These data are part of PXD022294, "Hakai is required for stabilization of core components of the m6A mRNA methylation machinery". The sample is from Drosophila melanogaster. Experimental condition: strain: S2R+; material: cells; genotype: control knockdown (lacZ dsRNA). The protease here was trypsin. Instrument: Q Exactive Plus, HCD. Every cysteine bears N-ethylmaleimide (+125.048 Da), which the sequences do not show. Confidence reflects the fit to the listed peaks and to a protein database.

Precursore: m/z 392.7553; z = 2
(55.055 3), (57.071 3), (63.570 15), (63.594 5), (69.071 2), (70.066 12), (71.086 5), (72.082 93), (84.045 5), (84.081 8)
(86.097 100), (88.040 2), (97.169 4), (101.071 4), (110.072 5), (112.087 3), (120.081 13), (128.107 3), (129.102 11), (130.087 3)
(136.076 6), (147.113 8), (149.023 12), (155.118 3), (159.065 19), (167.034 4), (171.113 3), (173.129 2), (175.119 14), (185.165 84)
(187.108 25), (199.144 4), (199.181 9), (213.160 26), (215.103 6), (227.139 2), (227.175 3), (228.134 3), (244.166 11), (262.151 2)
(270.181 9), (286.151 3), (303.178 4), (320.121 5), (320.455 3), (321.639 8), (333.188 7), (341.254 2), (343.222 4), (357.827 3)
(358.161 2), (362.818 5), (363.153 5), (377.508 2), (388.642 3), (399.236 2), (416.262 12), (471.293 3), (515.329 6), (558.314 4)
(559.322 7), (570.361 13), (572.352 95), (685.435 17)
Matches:
1. VLGVLQR [0.99]
Monoisotopic mass: 783.4967 Da
Bonds covered: 6 of 6
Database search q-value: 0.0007
Order not fixed by the main ion series: none
Fragment matches: imm(V) (72.082), imm(Q-NH3) (84.045), imm(L/I) (86.097), imm(Q) (101.071), imm(R-NH3) (112.087), internal LG (171.113), y1 (175.119), a2 (185.165), b2 (213.160), b3 (270.181), y2-NH3 (286.151), y2 (303.178), y6(2+) (343.222), y3-NH3 (399.236), y3 (416.262), y4 (515.329), y5 (572.352), y6 (685.435)